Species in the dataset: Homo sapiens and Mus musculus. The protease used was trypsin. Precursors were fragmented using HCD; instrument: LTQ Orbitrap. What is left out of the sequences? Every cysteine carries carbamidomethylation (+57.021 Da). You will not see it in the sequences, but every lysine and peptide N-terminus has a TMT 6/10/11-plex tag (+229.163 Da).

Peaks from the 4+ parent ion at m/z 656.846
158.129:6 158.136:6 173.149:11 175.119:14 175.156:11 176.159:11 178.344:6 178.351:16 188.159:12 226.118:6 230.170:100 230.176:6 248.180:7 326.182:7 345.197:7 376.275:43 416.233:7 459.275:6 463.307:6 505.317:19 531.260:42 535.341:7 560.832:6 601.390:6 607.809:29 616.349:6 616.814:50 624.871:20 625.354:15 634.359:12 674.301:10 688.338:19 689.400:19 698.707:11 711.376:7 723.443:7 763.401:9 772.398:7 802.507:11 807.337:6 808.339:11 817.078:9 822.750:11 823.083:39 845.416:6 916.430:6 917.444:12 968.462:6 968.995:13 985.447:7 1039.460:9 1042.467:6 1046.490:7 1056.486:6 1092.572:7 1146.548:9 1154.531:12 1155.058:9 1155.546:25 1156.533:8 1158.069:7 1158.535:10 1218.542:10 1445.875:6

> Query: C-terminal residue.
Lysine, symbol K.

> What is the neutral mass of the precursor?
It comes to 2623.355 Da, via (m/z − 1.00728) × 4.

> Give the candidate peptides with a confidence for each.
GEDGKEEGDEKEEEK (confident)

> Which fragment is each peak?
mz,ion
230.17,tag ion
376.28,y1
416.23,b2
505.32,y2
531.26,b3
560.83,y5++
616.35,y3-H2O
625.35,y6++
634.36,y3
688.34,b9++
698.71,y12+++
711.38,y8++
763.40,y4

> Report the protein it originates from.
High mobility group nucleosome-binding domain-containing protein 5 (Hmgn5, Q9JL35, Mus musculus), residues 185 to 199.

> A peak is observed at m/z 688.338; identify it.
m/z 688.338 is identified as b9++, representing the first 9 residues (GEDGKEEGD), charge 2+.

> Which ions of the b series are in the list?
b2, b3 and b9.